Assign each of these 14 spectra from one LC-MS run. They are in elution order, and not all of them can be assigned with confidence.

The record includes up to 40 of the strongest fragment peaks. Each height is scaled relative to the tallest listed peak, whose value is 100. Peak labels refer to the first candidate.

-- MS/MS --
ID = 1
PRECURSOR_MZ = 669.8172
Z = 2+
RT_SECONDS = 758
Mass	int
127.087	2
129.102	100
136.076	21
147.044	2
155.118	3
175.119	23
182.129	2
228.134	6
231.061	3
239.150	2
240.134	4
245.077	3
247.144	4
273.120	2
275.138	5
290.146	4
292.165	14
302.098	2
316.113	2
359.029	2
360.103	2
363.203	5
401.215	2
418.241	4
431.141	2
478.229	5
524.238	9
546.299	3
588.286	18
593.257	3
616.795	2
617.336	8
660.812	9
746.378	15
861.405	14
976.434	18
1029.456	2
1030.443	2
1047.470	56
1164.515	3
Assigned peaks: 136.076 is immonium Y, 175.119 is y_1, 231.061 is int(DD), 245.077 is int(DE), 273.120 is y_2-NH3, 275.138 is b_2-NH3, 290.146 is y_2, 292.165 is b_2, 302.098 is int(ADD), 316.113 is int(DEA), 360.103 is int(DDE), 363.203 is b_3, 401.215 is y_3-NH3, 418.241 is y_3, 431.141 is int(ADDE), 478.229 is b_4, 524.238 is y_9++, 546.299 is y_4, 588.286 is y_10++, 593.257 is b_5, 617.336 is y_5, 660.812 is precursor-H2O++, 746.378 is y_6, 861.405 is y_7, 976.434 is y_8, 1029.456 is y_9-H2O, 1030.443 is y_9-NH3, 1047.470 is y_9, 1164.515 is b_10
Possible identities:
1. YKADDEAQKDR (prob. 99%)
Intensity explained: 67%

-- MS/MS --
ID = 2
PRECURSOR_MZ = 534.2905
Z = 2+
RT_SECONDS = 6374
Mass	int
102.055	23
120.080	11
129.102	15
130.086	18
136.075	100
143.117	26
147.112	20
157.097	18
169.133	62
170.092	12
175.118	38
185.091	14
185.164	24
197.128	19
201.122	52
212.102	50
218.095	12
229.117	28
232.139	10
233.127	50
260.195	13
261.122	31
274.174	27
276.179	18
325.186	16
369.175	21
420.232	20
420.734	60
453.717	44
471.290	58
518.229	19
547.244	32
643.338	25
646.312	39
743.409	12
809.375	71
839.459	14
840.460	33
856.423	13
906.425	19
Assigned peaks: 102.055 is immonium E, 129.102 is y_1-H2O, 130.086 is y_1-NH3, 147.112 is y_1, 201.122 is a_2, 229.117 is b_2, 260.195 is y_2, 325.186 is int(PNL), 369.175 is int(PVGD), 420.232 is y_8++, 471.290 is y_4, 643.338 is y_6, 839.459 is y_8
Possible identities:
1. VEPVGDPNLK (prob. 99%)
Intensity explained: 27%

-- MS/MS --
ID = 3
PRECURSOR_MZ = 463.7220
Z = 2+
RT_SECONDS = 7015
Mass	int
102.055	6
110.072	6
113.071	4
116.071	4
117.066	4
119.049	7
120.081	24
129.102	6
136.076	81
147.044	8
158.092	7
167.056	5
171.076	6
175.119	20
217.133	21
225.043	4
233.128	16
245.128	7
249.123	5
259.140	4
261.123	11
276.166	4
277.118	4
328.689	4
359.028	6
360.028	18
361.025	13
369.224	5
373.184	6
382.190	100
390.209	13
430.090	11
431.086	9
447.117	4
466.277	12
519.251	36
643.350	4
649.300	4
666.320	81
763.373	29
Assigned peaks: 102.055 is immonium E, 120.081 is immonium F, 136.076 is immonium Y, 158.092 is y_1-NH3, 175.119 is y_1, 217.133 is int(PF-CO), 233.128 is a_2, 245.128 is int(PF), 249.123 is int(FE-CO), 259.140 is y_2-NH3, 261.123 is b_2, 276.166 is y_2, 277.118 is int(FE), 373.184 is y_3-NH3, 382.190 is y_6++, 390.209 is y_3, 519.251 is y_4, 649.300 is y_5-NH3, 666.320 is y_5, 763.373 is y_6
Possible identities:
1. YPFENTR (prob. 99%)
Intensity explained: 77% | Protein: BMA-LGC-34, isoform a (Bma-lgc-34, A0A1P6C6I1)

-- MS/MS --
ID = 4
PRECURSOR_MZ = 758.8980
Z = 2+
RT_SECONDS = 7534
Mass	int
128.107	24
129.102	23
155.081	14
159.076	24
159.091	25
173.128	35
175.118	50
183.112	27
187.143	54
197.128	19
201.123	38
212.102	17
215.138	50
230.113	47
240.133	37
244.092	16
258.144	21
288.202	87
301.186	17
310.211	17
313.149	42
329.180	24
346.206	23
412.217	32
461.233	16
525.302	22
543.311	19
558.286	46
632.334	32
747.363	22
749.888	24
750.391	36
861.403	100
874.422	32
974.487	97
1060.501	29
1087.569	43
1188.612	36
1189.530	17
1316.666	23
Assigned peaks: 159.076 is int(TG), 173.128 is a_2, 175.118 is y_1, 183.112 is b_2-H2O, 201.123 is b_2, 212.102 is int(TQ-H2O), 230.113 is int(TQ), 240.133 is b_3-H2O, 244.092 is int(QD), 258.144 is b_3, 288.202 is y_2, 301.186 is a_4, 329.180 is b_4, 412.217 is b_5-H2O, 525.302 is b_6-H2O, 543.311 is b_6, 632.334 is y_5, 747.363 is y_6, 749.888 is precursor-H2O++, 750.391 is precursor-NH3++, 861.403 is y_7, 974.487 is y_8, 1087.569 is y_9, 1188.612 is y_10, 1316.666 is y_12
Possible identities:
1. VTGATIINDTQDLR (prob. 90%)
Intensity explained: 68% | Protein: T-complex protein 1 subunit gamma (bma-cct-3, A0A0K0IYP4)
Likely interfering peptide: ITIEWTNTPDGAAK, charge 2, m/z 758.89; its peaks: 215.138 is b_2, 346.206 is y_4, 461.233 is y_5, 558.286 is y_6, 874.422 is y_9, 1060.501 is y_10

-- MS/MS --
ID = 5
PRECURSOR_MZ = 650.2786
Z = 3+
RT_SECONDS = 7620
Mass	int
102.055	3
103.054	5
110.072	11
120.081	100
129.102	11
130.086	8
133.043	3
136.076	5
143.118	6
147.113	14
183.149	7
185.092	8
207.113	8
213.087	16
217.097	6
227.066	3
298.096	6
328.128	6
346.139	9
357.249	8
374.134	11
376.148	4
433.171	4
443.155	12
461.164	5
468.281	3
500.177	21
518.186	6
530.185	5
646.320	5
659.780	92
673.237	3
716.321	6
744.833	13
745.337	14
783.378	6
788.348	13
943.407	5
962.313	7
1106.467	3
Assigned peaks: 102.055 is immonium E, 110.072 is immonium H, 120.081 is immonium F, 129.102 is y_1-H2O, 130.086 is y_1-NH3, 133.043 is immonium C(cam), 136.076 is immonium Y, 147.113 is y_1, 185.092 is int(PD-CO), 213.087 is int(PD), 227.066 is b_2, 298.096 is int(C(cam)H), 346.139 is a_3, 357.249 is y_3, 374.134 is b_3, 376.148 is int(PDY), 433.171 is a_4, 443.155 is b_4-H2O, 461.164 is b_4, 468.281 is y_4-H2O, 500.177 is b_5-H2O, 518.186 is b_5, 646.320 is y_5, 659.780 is y_10++, 673.237 is int(PDYC(cam)H), 716.321 is y_11++, 744.833 is y_12++, 745.337 is y_12++ 13C, 783.378 is y_6, 788.348 is y_13++, 943.407 is y_7, 1106.467 is y_8
Possible identities:
1. (pyro)-QDFSGLPDYC(cam)HC(cam)EPIK (prob. 99%)
Intensity explained: 90% | Protein: Bm1714 (Bm1714, A0A0K0J2R7)

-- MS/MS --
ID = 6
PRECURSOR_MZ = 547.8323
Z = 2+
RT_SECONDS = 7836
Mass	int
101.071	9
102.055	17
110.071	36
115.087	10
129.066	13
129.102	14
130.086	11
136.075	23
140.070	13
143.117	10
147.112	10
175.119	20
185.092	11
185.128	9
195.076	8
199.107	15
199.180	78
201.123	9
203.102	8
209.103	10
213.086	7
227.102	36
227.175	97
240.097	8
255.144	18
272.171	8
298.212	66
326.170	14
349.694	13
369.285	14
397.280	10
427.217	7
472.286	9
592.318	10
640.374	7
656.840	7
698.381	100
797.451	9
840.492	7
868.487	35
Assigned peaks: 102.055 is immonium E, 175.119 is y_1, 185.128 is int(LA), 199.107 is int(TP), 199.180 is a_2, 201.123 is int(VT), 227.102 is int(PE), 227.175 is b_2, 255.144 is y_2-NH3, 272.171 is y_2, 298.212 is b_3, 326.170 is int(VPE), 349.694 is y_6++, 369.285 is a_4, 397.280 is b_4, 427.217 is int(PEVT), 472.286 is y_4, 698.381 is y_6, 797.451 is y_7, 868.487 is y_8
Possible identities:
1. ILAVPEVTPR (prob. 99%)
Intensity explained: 72% | Protein: BMA-PAT-4 (bma-pat-4, A0A0H5S8R0)

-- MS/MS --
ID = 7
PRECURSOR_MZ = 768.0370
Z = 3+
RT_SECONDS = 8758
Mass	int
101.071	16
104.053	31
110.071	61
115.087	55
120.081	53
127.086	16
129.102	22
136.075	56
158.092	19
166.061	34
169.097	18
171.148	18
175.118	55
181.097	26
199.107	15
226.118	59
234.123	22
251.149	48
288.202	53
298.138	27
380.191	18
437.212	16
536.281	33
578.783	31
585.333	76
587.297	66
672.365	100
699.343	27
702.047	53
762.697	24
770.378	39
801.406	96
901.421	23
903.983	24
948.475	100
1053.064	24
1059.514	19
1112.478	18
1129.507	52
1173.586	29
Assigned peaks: 101.071 is immonium Q, 104.053 is immonium M, 110.071 is immonium H, 120.081 is immonium F, 136.075 is immonium Y, 158.092 is y_1-NH3, 169.097 is int(PA), 175.118 is y_1, 226.118 is int(PQ), 251.149 is b_2, 288.202 is y_2, 298.138 is int(PAE), 380.191 is b_3, 437.212 is b_4, 536.281 is b_5, 578.783 is y_10-NH3++, 585.333 is y_5, 587.297 is y_10++, 672.365 is y_6, 699.343 is b_6, 770.378 is b_7, 801.406 is y_7, 901.421 is b_8, 948.475 is y_8, 1059.514 is y_9-NH3, 1112.478 is b_11-NH3, 1129.507 is b_11, 1173.586 is y_10
Possible identities:
1. IHEGVYAMNGGPQFESPAELR (prob. 99%)
Intensity explained: 79% | Protein: Purine nucleoside phosphorylase (bma-pnp-1, A0A0H5RZ85)

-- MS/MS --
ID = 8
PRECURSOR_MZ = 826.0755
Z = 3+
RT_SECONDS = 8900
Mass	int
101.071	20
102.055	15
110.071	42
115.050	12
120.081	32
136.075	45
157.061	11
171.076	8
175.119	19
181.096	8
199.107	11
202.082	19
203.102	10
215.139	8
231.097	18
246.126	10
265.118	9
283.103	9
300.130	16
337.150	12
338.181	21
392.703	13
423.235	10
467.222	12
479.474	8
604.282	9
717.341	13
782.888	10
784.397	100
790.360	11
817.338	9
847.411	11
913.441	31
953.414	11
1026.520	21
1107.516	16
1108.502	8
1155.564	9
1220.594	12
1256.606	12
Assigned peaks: 101.071 is immonium Q, 102.055 is immonium E, 110.071 is immonium H, 120.081 is immonium F, 136.075 is immonium Y, 175.119 is y_1, 181.096 is int(PT-H2O), 199.107 is int(PT), 203.102 is int(TE-CO), 215.139 is int(IT), 231.097 is int(TE), 265.118 is int(TY), 283.103 is b_3-NH3, 300.130 is b_3, 392.703 is y_6++, 423.235 is y_3, 717.341 is b_14-NH3++, 784.397 is y_6, 913.441 is y_7, 1026.520 is y_8, 1107.516 is b_11, 1155.564 is y_9, 1220.594 is b_12, 1256.606 is y_10
Possible identities:
1. GNQVSTHPQSAITELEPTYTFR (prob. 90%)
Intensity explained: 73% | Protein: BMA-CASH-1 (Bma-cash-1, A0A0H5SKR8)

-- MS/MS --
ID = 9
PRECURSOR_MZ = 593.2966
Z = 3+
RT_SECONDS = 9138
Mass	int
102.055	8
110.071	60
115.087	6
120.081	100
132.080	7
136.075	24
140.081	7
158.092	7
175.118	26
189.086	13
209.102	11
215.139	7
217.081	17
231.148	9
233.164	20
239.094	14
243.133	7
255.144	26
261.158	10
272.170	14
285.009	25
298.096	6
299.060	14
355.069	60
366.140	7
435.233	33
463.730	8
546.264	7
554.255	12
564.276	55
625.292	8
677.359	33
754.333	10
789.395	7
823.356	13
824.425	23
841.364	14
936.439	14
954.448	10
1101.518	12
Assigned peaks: 102.055 is immonium E, 110.071 is immonium H, 120.081 is immonium F, 136.075 is immonium Y, 158.092 is y_1-NH3, 175.118 is y_1, 189.086 is a_2, 209.102 is int(HA), 215.139 is int(IE-CO), 217.081 is b_2, 233.164 is int(IF-CO), 243.133 is int(IE), 255.144 is y_2-NH3, 261.158 is int(IF), 272.170 is y_2, 435.233 is y_3, 546.264 is y_4-H2O, 554.255 is b_5, 564.276 is y_4, 625.292 is b_6, 677.359 is y_5, 754.333 is b_7, 823.356 is b_8-H2O, 824.425 is y_6, 841.364 is b_8, 936.439 is b_9-H2O, 954.448 is b_9, 1101.518 is b_10
Possible identities:
1. SESLHAESIFIEYPR (prob. 99%)
Intensity explained: 78%

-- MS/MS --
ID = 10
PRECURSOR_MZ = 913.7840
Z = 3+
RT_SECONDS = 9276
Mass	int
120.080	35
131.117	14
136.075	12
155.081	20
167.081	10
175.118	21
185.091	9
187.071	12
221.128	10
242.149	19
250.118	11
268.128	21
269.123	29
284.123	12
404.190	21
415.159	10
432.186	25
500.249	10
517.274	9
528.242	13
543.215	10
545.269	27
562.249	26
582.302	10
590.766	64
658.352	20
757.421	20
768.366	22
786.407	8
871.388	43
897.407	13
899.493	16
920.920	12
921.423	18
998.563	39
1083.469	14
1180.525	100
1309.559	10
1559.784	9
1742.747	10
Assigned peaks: 120.080 is immonium F, 136.075 is immonium Y, 155.081 is int(PG), 167.081 is int(PS-H2O), 175.118 is y_1, 185.091 is int(PS), 187.071 is int(GE), 242.149 is b_2, 269.123 is int(PGN), 284.123 is int(EPG), 432.186 is int(PGNY), 545.269 is int(PGNYI), 562.249 is int(PSTFE), 582.302 is y_4, 590.766 is y_10++, 658.352 is int(PGNYII), 768.366 is y_6, 786.407 is b_7, 871.388 is y_15++, 897.407 is y_7, 899.493 is b_8, 920.920 is y_16++, 921.423 is y_16++ 13C, 998.563 is b_9, 1083.469 is y_9, 1180.525 is y_10, 1309.559 is y_11, 1559.784 is b_14
Possible identities:
1. LQPGNYIIVPSTFEPGEEGEYMLR (prob. 90%)
Intensity explained: 81% | Protein: Bm7154, isoform b (Bma-clp-1.2, A0A0K0JR49)

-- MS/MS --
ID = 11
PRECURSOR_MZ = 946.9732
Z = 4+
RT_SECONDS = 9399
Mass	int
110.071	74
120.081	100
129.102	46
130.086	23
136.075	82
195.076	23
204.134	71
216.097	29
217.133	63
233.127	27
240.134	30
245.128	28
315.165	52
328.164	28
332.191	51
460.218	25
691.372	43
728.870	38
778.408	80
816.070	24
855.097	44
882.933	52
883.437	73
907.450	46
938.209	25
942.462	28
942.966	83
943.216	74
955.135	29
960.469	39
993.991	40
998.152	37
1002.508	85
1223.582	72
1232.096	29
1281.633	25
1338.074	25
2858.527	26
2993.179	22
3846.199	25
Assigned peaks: 110.071 is immonium H, 120.081 is immonium F, 129.102 is y_1-H2O, 130.086 is y_1-NH3, 136.075 is immonium Y, 204.134 is y_2, 216.097 is int(TN), 217.133 is int(PF-CO), 240.134 is int(PAA), 245.128 is int(PF), 315.165 is y_3-NH3, 332.191 is y_3, 460.218 is int(YQPA), 691.372 is y_6, 728.870 is b_13-NH3++, 778.408 is y_7, 882.933 is b_15++, 883.437 is b_15++ 13C, 907.450 is y_8, 942.462 is precursor-H2O++++, 993.991 is b_18-NH3++, 1002.508 is b_18++, 1223.582 is y_11, 1232.096 is b_22++, 1281.633 is b_23++
Possible identities:
1. QEGSNLNRPLHLNYQPAAPFTNVTNTESPYVQGK (prob. 90%)
Intensity explained: 71% | Protein: Bm7673 (Bm7673, A0A0K0JTD0)

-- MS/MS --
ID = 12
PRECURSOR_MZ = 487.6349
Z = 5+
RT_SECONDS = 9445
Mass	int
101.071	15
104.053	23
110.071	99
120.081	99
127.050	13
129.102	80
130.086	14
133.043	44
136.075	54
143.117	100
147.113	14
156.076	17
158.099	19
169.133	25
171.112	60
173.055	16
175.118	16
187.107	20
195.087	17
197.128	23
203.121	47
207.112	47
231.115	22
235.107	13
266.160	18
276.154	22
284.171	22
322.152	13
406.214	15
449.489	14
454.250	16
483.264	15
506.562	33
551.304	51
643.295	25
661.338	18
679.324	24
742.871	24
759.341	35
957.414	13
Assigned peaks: 101.071 is immonium Q, 110.071 is immonium H, 120.081 is immonium F, 129.102 is y_1-H2O, 130.086 is y_1-NH3, 133.043 is immonium C(cam), 136.075 is immonium Y, 143.117 is a_2, 147.113 is y_1, 171.112 is b_2, 173.055 is int(GD), 187.107 is int(VS), 195.087 is int(GH), 207.112 is int(SF-CO), 235.107 is int(SF), 266.160 is y_2-H2O, 284.171 is y_2, 506.562 is y_13+++, 679.324 is y_12++, 759.341 is y_13++, 957.414 is y_17-NH3++
Possible identities:
1. AVVSFGDQLC(cam)SDGHYSADKIHK (prob. 60%)
2. something unlisted (prob. 40%)

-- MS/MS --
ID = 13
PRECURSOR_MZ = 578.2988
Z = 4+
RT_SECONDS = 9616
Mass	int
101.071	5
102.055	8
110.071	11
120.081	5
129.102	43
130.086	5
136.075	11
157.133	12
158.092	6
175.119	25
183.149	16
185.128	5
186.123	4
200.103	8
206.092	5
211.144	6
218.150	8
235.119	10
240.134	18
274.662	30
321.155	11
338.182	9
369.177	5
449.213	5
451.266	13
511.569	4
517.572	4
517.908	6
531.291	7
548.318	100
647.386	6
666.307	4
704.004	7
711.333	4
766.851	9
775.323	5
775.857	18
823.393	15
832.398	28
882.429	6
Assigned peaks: 101.071 is immonium Q, 102.055 is a_1, 110.071 is immonium H, 136.075 is immonium Y, 158.092 is y_1-NH3, 175.119 is y_1, 183.149 is int(PI-CO), 211.144 is int(PI), 235.119 is int(PH), 240.134 is b_2-H2O, 274.662 is y_4++, 321.155 is y_2-NH3, 338.182 is y_2, 369.177 is b_3-H2O, 449.213 is int(PHVD), 451.266 is y_3, 517.572 is b_13+++, 517.908 is b_13+++ 13C, 531.291 is y_4-NH3, 548.318 is y_4, 647.386 is y_5, 711.333 is b_12++, 766.851 is b_13-H2O++, 775.857 is b_13++, 823.393 is b_14-H2O++, 832.398 is b_14++
Possible identities:
1. EKETDQNKPHVDEIVPIYR (prob. 90%)
Intensity explained: 76%

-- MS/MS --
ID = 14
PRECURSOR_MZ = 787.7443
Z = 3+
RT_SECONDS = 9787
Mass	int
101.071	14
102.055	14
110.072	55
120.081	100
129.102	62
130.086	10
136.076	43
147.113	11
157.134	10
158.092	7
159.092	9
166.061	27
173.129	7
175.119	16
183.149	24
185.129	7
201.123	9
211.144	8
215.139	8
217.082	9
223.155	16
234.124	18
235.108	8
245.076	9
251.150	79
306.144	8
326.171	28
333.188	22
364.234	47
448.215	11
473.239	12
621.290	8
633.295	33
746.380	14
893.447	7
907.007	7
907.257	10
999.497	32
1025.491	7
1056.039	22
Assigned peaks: 101.071 is immonium Q, 102.055 is immonium E, 110.072 is immonium H, 120.081 is immonium F, 129.102 is y_1-H2O, 130.086 is y_1-NH3, 147.113 is y_1, 157.134 is int(IA-CO), 183.149 is int(LP-CO), 185.129 is int(IA), 211.144 is int(LP), 217.082 is int(ED-CO), 223.155 is a_2, 245.076 is int(ED), 251.150 is b_2, 326.171 is int(PID), 364.234 is b_3, 473.239 is int(PIDF), 999.497 is y_17++, 1056.039 is y_18++
Possible identities:
1. IHLPIDFVIADDFKEDAQFK (prob. 60%)
2. something unlisted (prob. 40%)

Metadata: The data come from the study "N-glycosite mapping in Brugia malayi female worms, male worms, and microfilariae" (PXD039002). organism=Brugia malayi. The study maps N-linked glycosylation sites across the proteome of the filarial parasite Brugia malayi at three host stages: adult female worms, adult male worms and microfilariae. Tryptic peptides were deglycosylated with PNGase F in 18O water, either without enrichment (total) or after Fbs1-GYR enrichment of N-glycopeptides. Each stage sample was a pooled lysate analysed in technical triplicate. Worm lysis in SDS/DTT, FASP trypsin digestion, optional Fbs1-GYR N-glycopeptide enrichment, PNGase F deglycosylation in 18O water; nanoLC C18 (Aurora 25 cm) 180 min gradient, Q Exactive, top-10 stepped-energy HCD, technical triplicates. Sample conditions: material: whole worms; time: adult male; treatment: PNGase F deglycosylation in 18O water; extract: total tryptic peptides (no enrichment). Peptides were generated by digestion with trypsin. Run on Q Exactive.